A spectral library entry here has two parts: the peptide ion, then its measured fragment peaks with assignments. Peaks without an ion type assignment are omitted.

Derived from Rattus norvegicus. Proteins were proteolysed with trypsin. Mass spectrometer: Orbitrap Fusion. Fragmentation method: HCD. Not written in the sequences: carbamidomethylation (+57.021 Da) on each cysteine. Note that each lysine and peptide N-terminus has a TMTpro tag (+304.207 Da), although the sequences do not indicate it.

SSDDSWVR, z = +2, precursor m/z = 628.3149
157.108/44 [y1-H2O]  158.092/155 [y1-NH3]  159.092/360 [Imm-W]  175.119/656 [y1]  257.161/168 [y2-NH3]
274.187/39 [y2]  305.214/262 [tag ion]  392.246/113 [b1]  460.266/49 [y3]  529.287/42 [y4-H2O]
547.298/1000 [y4]  594.305/68 [b3]  662.325/290 [y5]  709.332/262 [b4]  778.354/86 [b5-H2O]
796.364/267 [b5]  982.443/44 [b6]
Match probability: 99%

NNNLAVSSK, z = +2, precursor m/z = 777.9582
228.135/34 [internal-NL]  229.093/51 [internal-NN]  305.214/370 [tag ion]  342.178/54 [internal-NNL]  391.262/90 [a1]
413.215/37 [internal-NNLA]  419.257/486 [b1]  451.320/530 [y1]  505.306/92 [a2]  520.342/27 [y2-H2O]
533.300/262 [b2]  538.352/458 [y2]  607.374/71 [y3-H2O]  619.348/153 [a3]  625.384/1000 [y3]
630.318/81 [b3-NH3]  647.343/847 [b3]  706.443/37 [y4-H2O]  724.452/407 [y4]  732.432/399 [a4]
743.401/111 [b4-NH3]  760.427/782 [b4]  769.447/67 [precursor-NH3(2+)]  795.489/430 [y5]  803.469/103 [a5]
814.437/191 [b5-NH3]  831.464/974 [b5]  902.537/119 [a6]  908.572/119 [y6]  913.506/131 [b6-NH3]
930.532/501 [b6]  989.570/21 [a7]  999.556/28 [b7-H2O]  1017.565/122 [b7]  1022.614/68 [y7]
1086.589/41 [b8-H2O]  1104.601/27 [b8]  1105.598/29 [b8 M+1]  1136.666/47 [y8]
Match probability: 99%

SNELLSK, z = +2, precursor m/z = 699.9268
244.093/49 [internal-NE]  305.214/544 [tag ion]  357.176/84 [internal-NEL]  364.251/120 [a1]  392.246/427 [b1]
451.320/775 [y1]  478.293/39 [a2]  488.278/42 [b2-H2O]  506.289/281 [b2]  520.341/46 [y2-H2O]
538.352/919 [y2]  607.337/278 [a3]  635.332/1000 [b3]  651.436/479 [y3]  690.919/34 [precursor-H2O(2+)]
720.421/249 [a4]  730.405/37 [b4-H2O]  731.392/41 [b4-NH3]  748.416/961 [b4]  764.520/225 [y4]
833.503/73 [a5]  843.488/45 [b5-H2O]  861.500/449 [b5]  875.551/42 [y5-H2O]  893.560/61 [y5]
930.521/73 [b6-H2O]  948.532/219 [b6]  1007.602/81 [y6]
Match probability: 99%

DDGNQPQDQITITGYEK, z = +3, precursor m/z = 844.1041
136.076/82 [Imm-Y]  187.145/39 [internal-IT-CO]  215.139/76 [internal-IT]  226.119/263 [internal-QP]  244.093/135 [internal-QD]
305.215/98 [tag ion]  341.146/302 [internal-PQD]  343.199/17 [internal-QIT]  420.242/105 [b1]  451.321/266 [y1]
469.205/223 [internal-QPQD]  535.269/136 [b2]  580.365/194 [y2]  592.292/90 [b3]  706.334/302 [b4]
743.427/86 [y3]  800.449/209 [y4]  806.397/235 [a5]  817.365/79 [b5-NH3]  834.393/1000 [b5]
901.497/177 [y5]  1014.583/21 [y6]  1059.505/23 [b7]  1115.625/38 [y7]  1174.528/34 [b8]
Match probability: 99%